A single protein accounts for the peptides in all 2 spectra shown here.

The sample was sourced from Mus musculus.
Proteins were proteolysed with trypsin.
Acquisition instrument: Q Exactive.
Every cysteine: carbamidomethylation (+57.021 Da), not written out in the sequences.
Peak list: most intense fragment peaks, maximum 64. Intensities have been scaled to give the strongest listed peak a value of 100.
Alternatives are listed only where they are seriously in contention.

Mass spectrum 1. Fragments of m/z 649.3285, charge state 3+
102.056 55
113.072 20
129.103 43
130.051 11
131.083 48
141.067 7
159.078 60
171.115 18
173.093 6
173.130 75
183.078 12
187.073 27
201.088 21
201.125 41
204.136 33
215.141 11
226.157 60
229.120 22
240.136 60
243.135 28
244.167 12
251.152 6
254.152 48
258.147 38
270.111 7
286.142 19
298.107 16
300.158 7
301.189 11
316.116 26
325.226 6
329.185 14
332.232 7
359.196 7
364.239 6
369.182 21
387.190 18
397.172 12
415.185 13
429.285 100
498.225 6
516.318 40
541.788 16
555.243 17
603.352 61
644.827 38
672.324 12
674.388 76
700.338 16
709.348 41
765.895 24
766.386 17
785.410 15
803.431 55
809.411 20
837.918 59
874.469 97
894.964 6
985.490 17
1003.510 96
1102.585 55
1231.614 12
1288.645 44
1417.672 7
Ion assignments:
- 204.136: y2+ +GK
- 332.232: y3+ +K
- 429.285: y4+ +P
- 516.318: y5+ +S
- 603.352: y6+ +S
- 674.388: y7+ +A
- 803.431: y8+ +E
- 874.469: y9+ +A
- 1003.510: y10+ +E
- 1102.585: y11+ +V
- 1231.614: y12+ +E
- 1288.645: y13+ +G
- 644.827: y13++
- 709.348: y14++ +E
- 765.895: y15++ +L
- 809.411: y16++ +S
- 837.918: y17++ +G
- 159.078: b2+ +AS
- 329.185: b4+ +LG
- 129.103: y1-H2O+
- 985.490: y10-H2O+
- 700.338: y14-H2O++
- 141.067: b2-H2O+
- 254.152: b3-H2O+
- 131.083: a2+
- 244.167: a3+
- 301.189: a4+
- 171.115: internal-LG
- 173.093: internal-EA-CO
- 173.130: internal-SL-CO
- 183.078: internal-EA-H2O
- 187.073: internal-EG
- 201.088: internal-EA
- 201.125: internal-SL
- 215.141: internal-LE-CO
- 226.157: internal-PK
- 229.120: internal-EV
- 240.136: internal-SLG-H2O
- 243.135: internal-LE
- 258.147: internal-SLG
- 286.142: internal-GEV
- 298.107: internal-EGE-H2O
- 300.158: internal-LEG
- 316.116: internal-EGE
- 387.190: internal-GSLE
- 415.185: internal-EGEV
- 102.056: imm. E
Possible identities:
  ASLGSLEGEVEAEASSPKGK (prob. 99%)

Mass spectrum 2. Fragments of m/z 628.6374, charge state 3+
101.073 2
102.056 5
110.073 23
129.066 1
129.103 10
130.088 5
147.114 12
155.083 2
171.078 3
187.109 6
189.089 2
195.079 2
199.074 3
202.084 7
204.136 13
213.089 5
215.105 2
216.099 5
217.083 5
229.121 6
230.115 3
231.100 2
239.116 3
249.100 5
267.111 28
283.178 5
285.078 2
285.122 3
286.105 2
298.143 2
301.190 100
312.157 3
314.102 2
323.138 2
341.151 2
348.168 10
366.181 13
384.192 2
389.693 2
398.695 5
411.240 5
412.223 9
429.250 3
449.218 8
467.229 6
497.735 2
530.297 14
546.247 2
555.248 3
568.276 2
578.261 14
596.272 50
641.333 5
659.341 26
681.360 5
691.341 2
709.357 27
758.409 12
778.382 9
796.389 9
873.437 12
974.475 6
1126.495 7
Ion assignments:
- 147.114: y1+ +K
- 204.136: y2+ +G
- 301.190: y3+ +P
- 429.250: y4+ +Q
- 530.297: y5+ +T
- 659.341: y6+ +E
- 758.409: y7+ +V
- 873.437: y8+ +D
- 267.111: b2+ +HE
- 366.181: b3+ +V
- 467.229: b4+ +T
- 596.272: b5+ +E
- 709.357: b6+ +I
- 796.389: b7+ +S
- 398.695: b7++
- 129.103: y1-H2O+
- 130.088: y1-NH3+
- 187.109: y2-NH3+
- 283.178: y3-H2O+
- 411.240: y4-H2O+
- 412.223: y4-NH3+
- 641.333: y6-H2O+
- 249.100: b2-H2O+
- 348.168: b3-H2O+
- 449.218: b4-H2O+
- 578.261: b5-H2O+
- 691.341: b6-H2O+
- 778.382: b7-H2O+
- 389.693: b7-H2O++
- 497.735: b9-NH3++
- 555.248: b10-NH3++
- 239.116: a2+
- 568.276: a5+
- 681.360: a6+
- 155.083: internal-PG
- 189.089: internal-TD-CO
- 199.074: internal-TD-H2O
- 202.084: internal-SN
- 213.089: internal-TE-H2O
- 215.105: internal-DV
- 216.099: internal-NT
- 217.083: internal-TD
- 229.121: internal-EV
- 230.115: internal-TQ
- 231.100: internal-TE
- 384.192: internal-TQPG
- 101.073: imm. Q
- 102.056: imm. E
- 110.073: imm. H
Possible identities:
  HEVTEISNTDVETQPGK (prob. 99%)

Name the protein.
AHNAK nucleoprotein (Ahnak, E9Q616).